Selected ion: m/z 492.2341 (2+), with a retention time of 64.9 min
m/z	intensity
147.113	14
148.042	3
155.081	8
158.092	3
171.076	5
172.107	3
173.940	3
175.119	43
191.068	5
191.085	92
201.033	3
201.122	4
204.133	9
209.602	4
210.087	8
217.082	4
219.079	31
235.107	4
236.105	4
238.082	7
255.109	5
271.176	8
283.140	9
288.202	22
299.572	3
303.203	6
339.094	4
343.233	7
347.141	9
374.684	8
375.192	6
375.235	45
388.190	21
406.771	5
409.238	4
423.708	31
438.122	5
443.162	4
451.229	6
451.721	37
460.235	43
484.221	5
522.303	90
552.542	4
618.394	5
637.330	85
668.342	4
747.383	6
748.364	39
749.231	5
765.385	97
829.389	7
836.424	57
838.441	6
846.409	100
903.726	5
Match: M[+15.9949]AQDFSLR, probability 99%
Modifications: oxidation on M1; Bonds covered: 7 of 7; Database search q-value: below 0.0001; Protein match: DNA gyrase subunit A (gyrA, A0A150WQX8); Organism: Bdellovibrio bacteriovorus; Observed mass: 982.454 Da; Order not shown by the fragments: none
Annotation: {"b2-CH4SO": 155.081, "y1-NH3": 158.092, "y1": 175.119, "a2": 191.085, "internal SL": 201.122, "b2": 219.079, "internal FS": 235.107, "y2-NH3": 271.176, "b3-CH4SO": 283.140, "y2": 288.202, "b3": 347.141, "y6-NH3++": 374.684, "y3": 375.235, "p-CH4SO++": 460.235, "y4": 522.303, "y5": 637.330, "y6-H2O": 747.383, "y6-NH3": 748.364, "y6": 765.385, "y7": 836.424}

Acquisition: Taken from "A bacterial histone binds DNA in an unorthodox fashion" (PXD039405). The sample: organism: Bdellovibrio bacteriovorus; material: cells; extract: whole cell extract; method: Q Exactive, HCD, 120 min gradient. Digestion enzyme: trypsin. The peptide ions were fragmented by HCD.